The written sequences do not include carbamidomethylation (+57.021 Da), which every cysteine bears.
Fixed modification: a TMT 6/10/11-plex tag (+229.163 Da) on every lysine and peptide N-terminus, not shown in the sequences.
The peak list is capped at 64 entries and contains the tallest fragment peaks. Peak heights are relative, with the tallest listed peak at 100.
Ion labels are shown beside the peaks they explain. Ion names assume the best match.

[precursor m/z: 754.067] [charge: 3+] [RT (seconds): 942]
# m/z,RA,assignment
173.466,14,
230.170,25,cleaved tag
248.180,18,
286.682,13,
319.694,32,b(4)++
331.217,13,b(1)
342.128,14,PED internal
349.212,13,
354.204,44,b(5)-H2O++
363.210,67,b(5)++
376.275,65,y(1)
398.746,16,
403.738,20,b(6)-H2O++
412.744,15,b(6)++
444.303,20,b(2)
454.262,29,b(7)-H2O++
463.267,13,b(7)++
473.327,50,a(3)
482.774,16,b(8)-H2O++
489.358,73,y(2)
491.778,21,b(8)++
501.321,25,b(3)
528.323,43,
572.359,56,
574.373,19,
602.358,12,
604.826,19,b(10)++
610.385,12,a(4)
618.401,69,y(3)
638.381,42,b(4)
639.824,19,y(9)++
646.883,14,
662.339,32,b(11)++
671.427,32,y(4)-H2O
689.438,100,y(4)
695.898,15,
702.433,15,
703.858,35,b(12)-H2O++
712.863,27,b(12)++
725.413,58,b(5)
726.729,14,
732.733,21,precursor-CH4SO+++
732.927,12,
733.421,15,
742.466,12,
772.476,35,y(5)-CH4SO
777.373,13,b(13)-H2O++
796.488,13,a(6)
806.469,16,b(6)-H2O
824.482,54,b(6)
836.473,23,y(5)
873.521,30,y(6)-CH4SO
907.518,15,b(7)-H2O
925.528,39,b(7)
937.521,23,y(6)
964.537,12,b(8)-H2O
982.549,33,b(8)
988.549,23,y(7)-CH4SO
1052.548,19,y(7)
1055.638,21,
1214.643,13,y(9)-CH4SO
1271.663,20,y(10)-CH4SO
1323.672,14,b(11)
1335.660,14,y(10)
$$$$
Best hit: TIGHSVTGPEDTM(+15.99)AELK (near certain)
Chemical formula: C91[13C]8H164N22[15N]2O33S | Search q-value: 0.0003 | Protein: Phosphomannomutase (CTHT_0053830, G0SBJ8) | Species: Chaetomium thermophilum

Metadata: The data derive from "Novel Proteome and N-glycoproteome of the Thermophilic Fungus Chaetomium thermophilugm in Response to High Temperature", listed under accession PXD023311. Material from Thermochaetoides thermophila was analysed. Recorded for this sample: strain: CGMCC 3.17990; material: mycelium; medium: CCM medium; time: 3 days growth; temperature: 30, 50 and 55 °C mixed in one TMT set; fraction: 12. Proteins were cut into peptides with trypsin. MS/MS on Q Exactive Plus, fragmentation by HCD.